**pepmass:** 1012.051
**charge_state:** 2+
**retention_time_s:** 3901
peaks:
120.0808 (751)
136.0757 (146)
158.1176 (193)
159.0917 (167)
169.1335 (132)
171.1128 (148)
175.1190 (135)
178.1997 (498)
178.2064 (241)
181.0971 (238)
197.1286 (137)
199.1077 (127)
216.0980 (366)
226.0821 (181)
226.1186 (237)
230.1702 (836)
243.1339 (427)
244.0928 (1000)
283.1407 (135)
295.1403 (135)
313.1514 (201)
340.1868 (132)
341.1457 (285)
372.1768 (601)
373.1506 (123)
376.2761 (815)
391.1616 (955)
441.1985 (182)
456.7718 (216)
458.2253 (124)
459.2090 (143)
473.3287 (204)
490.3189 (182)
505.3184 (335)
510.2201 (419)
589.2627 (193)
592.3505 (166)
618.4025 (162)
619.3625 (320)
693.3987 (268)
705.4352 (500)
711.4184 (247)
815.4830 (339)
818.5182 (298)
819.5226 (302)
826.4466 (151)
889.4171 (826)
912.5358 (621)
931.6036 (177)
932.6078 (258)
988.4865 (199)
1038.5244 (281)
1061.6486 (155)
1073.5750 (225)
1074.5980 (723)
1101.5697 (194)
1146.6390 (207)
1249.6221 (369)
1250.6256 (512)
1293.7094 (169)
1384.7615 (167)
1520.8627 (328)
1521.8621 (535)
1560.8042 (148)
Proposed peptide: NEFIPTNFEILSLEK[+229.1629], probability 99%
Bond coverage: 8 of 14
Source protein: Insulin-degrading enzyme (Ide, Q9JHR7)
Taxon: Mus musculus
Neutral mass: 2022.087 Da
Residues whose order the peaks leave open: N1-E2, I4-E9
Identified fragments: 120.0808 [imm. F], 216.0980 [a2], 226.0821 [b2-H2O], 230.1702 [cleaved tag], 244.0928 [b2], 295.1403 [int. PTN-H2O], 313.1514 [int. PTN], 373.1506 [b3-H2O], 376.2761 [y1], 391.1616 [b3], 505.3184 [y2], 589.2627 [int. PTNFE], 618.4025 [y3], 705.4352 [y4], 818.5182 [y5], 819.5226 [y5 iso1], 931.6036 [y6]

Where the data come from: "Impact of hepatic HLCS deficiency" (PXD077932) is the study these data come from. organism=Mus musculus. Study of how liver-specific loss of the biotin ligase Hlcs, which removes all biotin-dependent carboxylation, changes the liver proteome. Livers of 24 h fasted Hlcs floxed mice injected with eGFP (control) or iCre virus were pooled in one TMT 10-plex set and fractionated into 24 fractions. The sample: run type: fraction series; material: liver; genotype: Hlcs floxed; time: 24 h fasted; tmt mix: eGFP-injected control and iCre-injected Hlcs liver knockout; fraction: 2. Digest: trypsin. Spectra from Orbitrap Fusion Lumos, fragmentation method HCD.